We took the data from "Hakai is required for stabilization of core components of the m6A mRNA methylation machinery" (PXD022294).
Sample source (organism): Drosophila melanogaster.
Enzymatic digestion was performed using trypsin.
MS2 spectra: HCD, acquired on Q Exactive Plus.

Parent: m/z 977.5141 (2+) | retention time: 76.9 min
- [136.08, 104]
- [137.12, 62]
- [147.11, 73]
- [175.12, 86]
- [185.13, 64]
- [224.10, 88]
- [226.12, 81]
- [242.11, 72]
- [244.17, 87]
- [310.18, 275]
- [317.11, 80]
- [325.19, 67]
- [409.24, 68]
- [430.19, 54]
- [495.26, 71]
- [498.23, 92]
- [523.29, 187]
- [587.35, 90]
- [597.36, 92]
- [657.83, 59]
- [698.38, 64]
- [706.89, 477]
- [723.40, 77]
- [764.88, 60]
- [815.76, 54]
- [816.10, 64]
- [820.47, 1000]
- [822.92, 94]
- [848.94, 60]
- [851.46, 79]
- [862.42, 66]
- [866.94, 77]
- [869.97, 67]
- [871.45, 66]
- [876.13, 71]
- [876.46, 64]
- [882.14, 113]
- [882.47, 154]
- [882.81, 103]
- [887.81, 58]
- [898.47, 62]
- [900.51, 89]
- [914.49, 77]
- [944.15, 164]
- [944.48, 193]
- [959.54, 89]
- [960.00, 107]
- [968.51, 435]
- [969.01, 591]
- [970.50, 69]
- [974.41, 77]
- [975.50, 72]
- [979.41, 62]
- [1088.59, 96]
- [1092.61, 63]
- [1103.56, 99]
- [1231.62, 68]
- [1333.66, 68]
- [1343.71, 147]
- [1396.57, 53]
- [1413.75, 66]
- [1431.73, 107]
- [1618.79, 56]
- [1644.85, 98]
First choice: (+42.01)-AQQQINHLQQTVNVYK
Confidence: leaning
Assignments: 136.08 = imm Y, 147.11 = y1, 224.10 = b2-H2O, 242.11 = b2, 310.18 = y2, 409.24 = y3, 498.23 = b4, 523.29 = y4, 657.83 = b11-H2O++, 723.40 = y6, 764.88 = b13-NH3++, 822.92 = b14++, 851.46 = y7, 862.42 = b7, 968.51 = precursor-H2O++, 969.01 = precursor-H2O++ 13C, 975.50 = b8, 1092.61 = y9, 1103.56 = b9, 1231.62 = b10, 1343.71 = y11, 1431.73 = b12, 1644.85 = b14